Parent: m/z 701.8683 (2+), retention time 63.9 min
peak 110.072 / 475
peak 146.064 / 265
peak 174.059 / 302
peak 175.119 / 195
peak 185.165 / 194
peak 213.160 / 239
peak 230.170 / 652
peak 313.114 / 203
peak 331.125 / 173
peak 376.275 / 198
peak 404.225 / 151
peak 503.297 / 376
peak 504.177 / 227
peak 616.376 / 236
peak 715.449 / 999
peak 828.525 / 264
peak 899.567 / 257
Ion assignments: 175.12 y1 +R; 404.23 y4 +SAA; 503.30 y5 +V; 616.38 y6 +I; 715.45 y7 +V; 828.53 y8 +I; 899.57 y9 +A; 174.06 b1 +(ac)-M; 504.18 b4 +NTD; 146.06 a1; 185.17 internal-IV-CO; 213.16 internal-IV; 313.11 internal-NTD-H2O; 331.13 internal-NTD
Best match: (ac)-MNTDAIVIVSAAR, 99%
Theoretical neutral mass: 1401.7286 Da | Mass error: -4.7 ppm | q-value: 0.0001 | Source protein: Acat2 protein (acat2, Q7ZU18) | Precursor neutral mass: 1401.722 Da

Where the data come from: Organism(s): Danio rerio. Sample conditions: material: liver; time: 21 days exposure. Protease: trypsin. Spectrometer: Q Exactive.